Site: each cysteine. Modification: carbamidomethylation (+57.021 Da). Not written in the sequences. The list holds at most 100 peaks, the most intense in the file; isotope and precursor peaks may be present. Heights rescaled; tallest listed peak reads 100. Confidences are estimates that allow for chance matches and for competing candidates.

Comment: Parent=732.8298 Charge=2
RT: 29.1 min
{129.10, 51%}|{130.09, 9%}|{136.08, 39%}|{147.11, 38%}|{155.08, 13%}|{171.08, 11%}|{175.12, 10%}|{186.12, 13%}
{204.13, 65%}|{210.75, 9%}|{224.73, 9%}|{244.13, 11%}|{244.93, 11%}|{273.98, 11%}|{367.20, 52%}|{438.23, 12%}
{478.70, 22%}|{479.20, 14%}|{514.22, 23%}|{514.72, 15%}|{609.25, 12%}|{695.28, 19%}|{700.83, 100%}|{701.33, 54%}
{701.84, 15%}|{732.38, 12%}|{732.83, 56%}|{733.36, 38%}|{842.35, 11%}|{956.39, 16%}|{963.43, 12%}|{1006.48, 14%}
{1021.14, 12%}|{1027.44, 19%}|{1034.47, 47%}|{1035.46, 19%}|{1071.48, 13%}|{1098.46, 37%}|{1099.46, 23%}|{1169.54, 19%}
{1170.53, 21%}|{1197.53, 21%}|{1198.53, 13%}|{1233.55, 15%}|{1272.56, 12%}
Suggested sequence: M(+15.99)RFEDFNAAYGK (prob. 0.99)
PTMs: oxidation on M1 | Elemental formula: C65H93N17O20S | Error: -3.6 ppm | Explained intensity: 75% | Cleavages seen: 7 of 11 | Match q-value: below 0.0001 | Protein's organism: Flavobacterium johnsoniae | Precursor neutral mass: 1463.645 Da | Order not fixed by the main ion series: M1-D5
Annotated peaks: y1-H2O at 129.10, y1-NH3 at 130.09, Imm-Y at 136.08, y1 at 147.11, y2-H2O at 186.12, y2 at 204.13, y3 at 367.20, y4 at 438.23, b7++ at 478.70, b7++ 13C at 479.20, b8++ at 514.22, b8++ 13C at 514.72, b5 at 695.28, prec-CH4SO++ at 700.83, prec-CH4SO++ 13C at 701.33, prec-CH4SO++ 13C2 at 701.84, prec++ at 732.83, b6 at 842.35, b7 at 956.39, b8-CH4SO at 963.43, b9-CH4SO at 1034.47, b9-CH4SO 13C at 1035.46, b9 at 1098.46, b9 13C at 1099.46, b10-CH4SO at 1197.53, b10-CH4SO 13C at 1198.53

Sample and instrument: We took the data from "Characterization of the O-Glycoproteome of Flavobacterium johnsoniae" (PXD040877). The sample was sourced from Flavobacterium johnsoniae UW101. Conditions of this sample: strain: UW101; extract: SDS-PAGE gel bands, trypsin digest. The proteins underwent trypsin digestion. What were the spectra measured on? Orbitrap Fusion Lumos.